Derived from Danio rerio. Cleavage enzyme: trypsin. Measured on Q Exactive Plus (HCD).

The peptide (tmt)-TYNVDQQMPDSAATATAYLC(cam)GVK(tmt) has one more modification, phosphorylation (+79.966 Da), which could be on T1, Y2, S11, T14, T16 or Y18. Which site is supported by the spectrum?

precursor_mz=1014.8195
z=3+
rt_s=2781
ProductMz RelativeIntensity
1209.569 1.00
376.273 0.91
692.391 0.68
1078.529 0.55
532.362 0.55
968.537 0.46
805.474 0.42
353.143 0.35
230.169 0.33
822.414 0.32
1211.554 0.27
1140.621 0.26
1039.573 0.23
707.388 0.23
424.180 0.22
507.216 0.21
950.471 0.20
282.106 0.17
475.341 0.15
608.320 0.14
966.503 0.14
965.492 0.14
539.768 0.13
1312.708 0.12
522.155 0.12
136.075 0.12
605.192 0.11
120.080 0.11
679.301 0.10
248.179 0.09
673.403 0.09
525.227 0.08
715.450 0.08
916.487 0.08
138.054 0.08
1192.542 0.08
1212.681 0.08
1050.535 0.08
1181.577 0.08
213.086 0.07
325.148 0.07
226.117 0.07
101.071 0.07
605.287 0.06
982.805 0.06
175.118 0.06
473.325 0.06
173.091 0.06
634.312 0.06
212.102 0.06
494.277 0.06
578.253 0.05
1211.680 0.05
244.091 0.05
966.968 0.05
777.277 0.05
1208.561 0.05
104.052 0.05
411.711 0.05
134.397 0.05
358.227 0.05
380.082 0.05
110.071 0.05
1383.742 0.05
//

Modification site S11, peptide (tmt)-TYNVDQQMPDS(ph)AATATAYLC(cam)GVK(tmt). S11, not T14, is consistent with y10 at 1312.708 and y11 at 1383.742. With the modification on S11 there is a fit to y8 at 1140.621, y10 at 1312.708 and y11 at 1383.742; with it on T16 there is not. Checked against y6 at 968.537, y7 at 1039.573 and y8 at 1140.621: S11 fits, no fit for Y18.

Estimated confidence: 98%
Peak assignments:
- y1 +K(tmt), 376.273
- y2 +V, 475.341
- y3 +G, 532.362
- y4 +C(cam), 692.391
- y5 +L, 805.474
- y6 +Y, 968.537
- y7 +A, 1039.573
- y8 +T, 1140.621
- y10 +TA, 1312.708
- y11 +A, 1383.742
- b2 +(tmt)-TY, 494.277
- b3 +N, 608.320
- b4 +V, 707.388
- b5 +D, 822.414
- b6 +Q, 950.471
- b7 +Q, 1078.529
- b8 +M, 1209.569
- b8-NH3, 1192.542
- a7, 1050.535
- a8, 1181.577
- int. AT, 173.091
- int. PD, 213.086
- int. DQ, 244.091
- int. PDS(ph), 380.082
- int. PDS(ph)AA, 522.155
- imm Q, 101.071
- imm M, 104.052
- imm Y, 136.075
- whole tag, 230.169